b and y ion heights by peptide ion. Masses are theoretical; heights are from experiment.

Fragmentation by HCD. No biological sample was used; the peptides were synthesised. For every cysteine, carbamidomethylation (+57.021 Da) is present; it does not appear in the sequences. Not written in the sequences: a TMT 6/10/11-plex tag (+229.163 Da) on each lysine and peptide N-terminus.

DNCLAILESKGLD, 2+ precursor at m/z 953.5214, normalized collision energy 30
345.197(380) b1
459.240(110) b2
619.271(250) b3
661.408(200) y4
732.355(440) b4
748.440(619) y5
801.950(490) b10^2+
803.392(679) b5
830.461(390) b11^2+
877.483(360) y6
887.003(999) b12^2+
916.476(729) b6
990.567(639) y7
1029.560(370) b7
1103.651(350) y8
1158.603(470) b8
1174.688(380) y9
1245.635(110) b9
1287.772(150) y10
1447.803(80) y11
1561.846(160) y12

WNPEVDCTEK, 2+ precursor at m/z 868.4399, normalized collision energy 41
376.276(819) y1
416.250(939) b1
505.318(350) y2
530.292(999) b2
606.366(130) y3
756.388(500) b4
766.397(789) y4
855.456(110) b5
881.424(490) y5
970.483(370) b6
980.492(340) y6
1206.587(719) y8
1320.630(120) y9

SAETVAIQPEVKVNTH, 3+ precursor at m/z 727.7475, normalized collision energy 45
156.077(320) y1
257.124(70) y2
317.202(120) b1
371.167(30) y3
388.239(130) b2
470.236(20) y4
517.282(460) b3
618.330(999) b4
717.398(679) b5
788.435(659) b6
827.494(50) y5
901.519(80) b7
926.562(30) y6
1029.578(30) b8
1055.605(20) y7
1152.657(70) y8

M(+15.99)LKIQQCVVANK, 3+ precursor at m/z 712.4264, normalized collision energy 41
376.276(539) y1
377.206(90) b1
424.277(70) b3^2+
480.819(40) b4^2+
490.319(599) y2
544.849(60) b5^2+
561.356(999) y3
608.878(60) b6^2+
660.424(709) y4
688.893(90) b7^2+
759.493(230) y5
823.495(70) y10^2+
847.548(20) b3
880.037(60) y11^2+
919.523(220) y6
1047.582(110) y7
1175.640(100) y8
1288.724(60) y9
1759.996(30) b11

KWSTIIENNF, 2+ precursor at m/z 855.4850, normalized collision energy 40
166.086(66) y1
280.129(66) y2
537.839(999) b5^2+
587.428(360) b1
594.381(344) b6^2+
658.903(229) b7^2+
715.924(66) b8^2+
773.507(82) b2
860.539(131) b3
961.587(295) b4
1074.671(147) b5
1187.755(33) b6
1316.798(16) b7

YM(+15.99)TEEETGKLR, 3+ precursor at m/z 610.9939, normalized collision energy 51
175.119(999) y1
288.203(160) y2
351.745(280) y4^2+
393.234(679) b1
402.269(240) y5^2+
466.790(140) y6^2+
531.311(120) y7^2+
540.269(80) b2
595.833(340) y8^2+
641.317(40) b3
702.482(100) y4
803.530(160) y5
932.573(100) y6
1061.615(100) y7
1190.658(40) y8
1291.706(40) y9

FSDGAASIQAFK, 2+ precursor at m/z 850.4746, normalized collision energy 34
376.276(609) y1
377.239(390) b1
464.271(140) b2
523.344(400) y2
579.298(999) b3
594.381(350) y3
636.319(120) b4
707.356(240) b5
722.440(280) y4
778.393(220) b6
835.524(120) y5
865.425(260) b7
922.556(160) y6
978.509(100) b8
993.593(100) y7
1064.630(30) y8
1106.568(140) b9
1121.652(300) y9
1177.605(110) b10
1236.679(40) y10
1323.711(90) y11

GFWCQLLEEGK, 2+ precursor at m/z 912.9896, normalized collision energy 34
287.192(300) b1
376.276(290) y1
433.297(999) y2
434.260(569) b2
562.340(629) y3
620.339(410) b3
691.382(559) y4
780.370(290) b4
804.466(549) y5
908.429(500) b5
917.551(340) y6
1021.513(380) b6
1045.609(130) y7
1134.597(220) b7
1205.640(210) y8
1263.639(230) b8
1391.719(110) y9
1392.682(180) b9
1449.703(40) b10
1538.787(20) y10